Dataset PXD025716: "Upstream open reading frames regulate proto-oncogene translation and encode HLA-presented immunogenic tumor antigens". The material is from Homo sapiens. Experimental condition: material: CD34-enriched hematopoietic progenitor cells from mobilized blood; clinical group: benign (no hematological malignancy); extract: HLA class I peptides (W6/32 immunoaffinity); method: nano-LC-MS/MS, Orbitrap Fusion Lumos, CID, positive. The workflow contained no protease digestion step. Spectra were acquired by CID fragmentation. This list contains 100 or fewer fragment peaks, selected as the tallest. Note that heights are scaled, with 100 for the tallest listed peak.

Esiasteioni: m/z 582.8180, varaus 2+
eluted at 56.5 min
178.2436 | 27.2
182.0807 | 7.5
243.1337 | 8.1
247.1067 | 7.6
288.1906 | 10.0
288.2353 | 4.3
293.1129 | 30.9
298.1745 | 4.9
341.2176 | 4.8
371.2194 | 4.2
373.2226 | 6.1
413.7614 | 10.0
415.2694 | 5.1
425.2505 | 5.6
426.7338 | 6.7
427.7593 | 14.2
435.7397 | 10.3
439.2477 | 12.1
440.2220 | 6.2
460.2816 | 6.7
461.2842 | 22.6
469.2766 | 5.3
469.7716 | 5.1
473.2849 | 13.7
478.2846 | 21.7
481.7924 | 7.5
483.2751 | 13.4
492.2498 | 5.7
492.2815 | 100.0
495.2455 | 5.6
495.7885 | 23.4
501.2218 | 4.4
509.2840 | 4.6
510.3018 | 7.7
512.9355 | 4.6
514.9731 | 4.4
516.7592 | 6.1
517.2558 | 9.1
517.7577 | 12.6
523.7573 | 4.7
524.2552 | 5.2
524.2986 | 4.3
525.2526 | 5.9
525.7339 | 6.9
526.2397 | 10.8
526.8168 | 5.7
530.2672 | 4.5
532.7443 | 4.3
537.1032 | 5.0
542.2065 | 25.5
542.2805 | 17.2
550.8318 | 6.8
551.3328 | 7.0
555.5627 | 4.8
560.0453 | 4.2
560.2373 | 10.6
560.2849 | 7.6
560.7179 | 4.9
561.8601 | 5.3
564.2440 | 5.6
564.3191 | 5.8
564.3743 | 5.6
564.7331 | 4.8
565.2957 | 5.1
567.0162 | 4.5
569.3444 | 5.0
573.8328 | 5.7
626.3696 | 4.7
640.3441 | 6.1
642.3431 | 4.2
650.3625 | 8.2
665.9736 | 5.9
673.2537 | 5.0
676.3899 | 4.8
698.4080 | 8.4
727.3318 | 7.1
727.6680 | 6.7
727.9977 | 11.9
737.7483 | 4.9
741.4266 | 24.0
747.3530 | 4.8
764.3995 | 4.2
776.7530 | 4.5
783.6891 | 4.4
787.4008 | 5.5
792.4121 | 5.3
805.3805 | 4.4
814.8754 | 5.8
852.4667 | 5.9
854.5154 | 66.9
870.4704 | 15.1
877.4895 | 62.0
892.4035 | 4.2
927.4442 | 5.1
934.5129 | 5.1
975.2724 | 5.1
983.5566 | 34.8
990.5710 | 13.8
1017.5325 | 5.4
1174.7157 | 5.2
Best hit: FPKPVTALEY - 99%
PTMs: none; Monoisotopic mass: 1163.6227 Da; Explained intensity: 32%; Protein match: Sodium/potassium-transporting ATPase subunit beta-3 (ATP1B3, P54709); Species: Homo sapiens; Precursor neutral mass: 1163.621 Da
Explained peaks: 182.08 y1, 495.25 y4, 792.41 y7, 509.28 y9++, 373.22 b3, 569.34 b5, 741.43 b7, 371.22 b7++, 854.52 b8, 427.76 b8++, 983.56 b9, 492.28 b9++, 293.11 y2-H2O, 551.33 b5-H2O, 483.28 b9-H2O++, 298.17 int. PVT